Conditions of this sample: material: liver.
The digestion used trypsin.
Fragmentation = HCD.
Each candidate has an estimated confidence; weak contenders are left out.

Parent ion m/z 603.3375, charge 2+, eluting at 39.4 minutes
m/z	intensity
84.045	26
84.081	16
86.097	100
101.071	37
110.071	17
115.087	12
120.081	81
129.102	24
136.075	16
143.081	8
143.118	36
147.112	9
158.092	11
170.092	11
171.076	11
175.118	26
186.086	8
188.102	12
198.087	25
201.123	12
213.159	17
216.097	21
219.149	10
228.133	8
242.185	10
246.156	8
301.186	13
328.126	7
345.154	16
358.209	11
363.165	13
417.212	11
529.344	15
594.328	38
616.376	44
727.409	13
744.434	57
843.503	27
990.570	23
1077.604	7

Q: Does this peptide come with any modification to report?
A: No modifications to list.

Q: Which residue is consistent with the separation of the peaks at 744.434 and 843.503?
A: Between the peaks lies a gap of 99.069, matching valine (V), for which the residue mass is 99.068.

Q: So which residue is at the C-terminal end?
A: Arginine [R].

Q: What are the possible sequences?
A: QSFVQSGLLAR (very strong, 99%)

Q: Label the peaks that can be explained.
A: 84.045 imm(Q-NH3) | 86.097 imm(L/I) | 101.071 a1 | 120.081 imm(F) | 158.092 y1-NH3 | 175.118 y1 | 188.102 a2 | 198.087 b2-H2O | 216.097 b2 | 228.133 int VQ | 246.156 y2 | 345.154 b3-H2O | 363.165 b3 | 529.344 y5 | 594.328 p-H2O²⁺ | 616.376 y6 | 727.409 y7-NH3 | 744.434 y7 | 843.503 y8 | 990.570 y9 | 1077.604 y10

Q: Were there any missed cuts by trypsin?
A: No missed cleavages.